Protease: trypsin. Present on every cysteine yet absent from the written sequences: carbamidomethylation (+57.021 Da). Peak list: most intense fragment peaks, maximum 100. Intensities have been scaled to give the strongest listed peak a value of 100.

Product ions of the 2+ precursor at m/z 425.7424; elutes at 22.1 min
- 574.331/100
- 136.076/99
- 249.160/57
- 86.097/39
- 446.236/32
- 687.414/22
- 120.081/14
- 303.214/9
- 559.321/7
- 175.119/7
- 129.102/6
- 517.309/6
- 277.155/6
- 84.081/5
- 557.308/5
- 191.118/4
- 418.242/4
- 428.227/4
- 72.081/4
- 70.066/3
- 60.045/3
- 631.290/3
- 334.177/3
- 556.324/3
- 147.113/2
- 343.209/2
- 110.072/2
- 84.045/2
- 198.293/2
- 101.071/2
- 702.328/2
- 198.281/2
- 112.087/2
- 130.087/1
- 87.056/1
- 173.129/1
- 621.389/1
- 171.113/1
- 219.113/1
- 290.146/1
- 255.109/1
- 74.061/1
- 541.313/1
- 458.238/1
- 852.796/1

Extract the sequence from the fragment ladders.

The precursor at m/z 425.7424, charge 2+, has a neutral mass of 849.470 Da.

y series (read from the C-terminus; start 19.018, water plus a proton):
y1 147.113: +128.095 = K
y2 303.214: +156.101 = R
y3 418.242: +115.028 = D
y4 517.309: +99.067 = V
y5 574.331: +57.022 = G
y6 687.414: +113.083 = L/I
MH+ - last y ion: 163.06 = Y

b series (read from the N-terminus; start 1.007, a proton):
b2 277.155: +276.148 = tentatively L/I + Y, order unknown
b3 334.177: +57.022 = G

Record: peptide YLGVDRK, matched; mass 849.471 Da, calculated. The steps do not tell L from I, so the letters chosen there are not shown by the ladders.

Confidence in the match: near certain, 99%
Identified fragments:
72.081 V immonium
84.081 K-NH3 immonium
86.097 L/I immonium
112.087 R-NH3 immonium
129.102 y1-H2O
130.087 y1-NH3
136.076 Y immonium
147.113 y1
171.113 int LG
249.160 a2
277.155 b2
303.214 y2
334.177 b3
418.242 y3
428.227 int GVDR
517.309 y4
556.324 y5-H2O
557.308 y5-NH3
574.331 y5
687.414 y6